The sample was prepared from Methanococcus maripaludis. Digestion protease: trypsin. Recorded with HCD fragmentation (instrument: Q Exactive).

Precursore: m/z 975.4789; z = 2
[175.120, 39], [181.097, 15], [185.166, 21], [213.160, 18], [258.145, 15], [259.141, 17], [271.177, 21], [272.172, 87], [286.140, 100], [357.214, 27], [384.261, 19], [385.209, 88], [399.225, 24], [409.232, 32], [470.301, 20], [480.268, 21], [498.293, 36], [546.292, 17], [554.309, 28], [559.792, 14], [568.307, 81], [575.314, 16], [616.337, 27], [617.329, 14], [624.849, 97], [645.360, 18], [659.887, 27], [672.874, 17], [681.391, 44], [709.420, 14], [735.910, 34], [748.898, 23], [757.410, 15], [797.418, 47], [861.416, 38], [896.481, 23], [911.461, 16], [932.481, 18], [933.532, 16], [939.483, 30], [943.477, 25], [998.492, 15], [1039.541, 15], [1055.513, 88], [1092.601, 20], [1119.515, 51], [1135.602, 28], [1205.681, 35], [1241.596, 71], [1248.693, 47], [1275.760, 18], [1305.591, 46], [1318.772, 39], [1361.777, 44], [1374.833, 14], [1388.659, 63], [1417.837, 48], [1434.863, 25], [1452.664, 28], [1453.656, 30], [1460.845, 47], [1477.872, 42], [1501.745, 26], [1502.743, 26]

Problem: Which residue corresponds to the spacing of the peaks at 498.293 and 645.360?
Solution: The match is phenylalanine (F): gap 147.067, residue mass 147.068.

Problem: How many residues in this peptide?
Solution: The peptide is 17 residues long.

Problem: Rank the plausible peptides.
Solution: ADVVLFWGSNPM[Oxidation]HAHPR - 99%

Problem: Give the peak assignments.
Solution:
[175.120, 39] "y1", [181.097, 15] "none", [185.166, 21] "none", [213.160, 18] "none", [258.145, 15] "a3", [259.141, 17] "none", [271.177, 21] "none", [272.172, 87] "y2", [286.140, 100] "b3", [357.214, 27] "a4", [384.261, 19] "none", [385.209, 88] "b4", [399.225, 24] "none", [409.232, 32] "y3", [470.301, 20] "a5", [480.268, 21] "y4", [498.293, 36] "b5", [546.292, 17] "none", [554.309, 28] "none", [559.792, 14] "none", [568.307, 81] "none", [575.314, 16] "none", [616.337, 27] "none", [617.329, 14] "y5", [624.849, 97] "none", [645.360, 18] "b6", [659.887, 27] "none", [672.874, 17] "none", [681.391, 44] "none", [709.420, 14] "none", [735.910, 34] "none", [748.898, 23] "none", [757.410, 15] "none", [797.418, 47] "y7-CH4SO", [861.416, 38] "y7", [896.481, 23] "none", [911.461, 16] "y8-CH4SO", [932.481, 18] "none", [933.532, 16] "none", [939.483, 30] "none", [943.477, 25] "precursor-CH4SO^2", [998.492, 15] "y9-CH4SO", [1039.541, 15] "none", [1055.513, 88] "y10-CH4SO", [1092.601, 20] "none", [1119.515, 51] "y10", [1135.602, 28] "none", [1205.681, 35] "none", [1241.596, 71] "y11-CH4SO", [1248.693, 47] "none", [1275.760, 18] "none", [1305.591, 46] "y11", [1318.772, 39] "none", [1361.777, 44] "none", [1374.833, 14] "none", [1388.659, 63] "y12-CH4SO", [1417.837, 48] "none", [1434.863, 25] "none", [1452.664, 28] "y12", [1453.656, 30] "b13-NH3", [1460.845, 47] "none", [1477.872, 42] "none", [1501.745, 26] "y13-CH4SO", [1502.743, 26] "y13-CH4SO M+1"

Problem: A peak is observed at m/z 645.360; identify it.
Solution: m/z 645.360 is assigned as b6, that is, the first 6 residues (ADVVLF), charge 1+.

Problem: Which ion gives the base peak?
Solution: For m/z 286.140, the assignment is b3: the first 3 residues (ADV), charge 1+.

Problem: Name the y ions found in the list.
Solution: y1, y2, y3, y4, y5, y7, y10, y11 and y12.

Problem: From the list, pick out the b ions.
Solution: b3, b4, b5 and b6.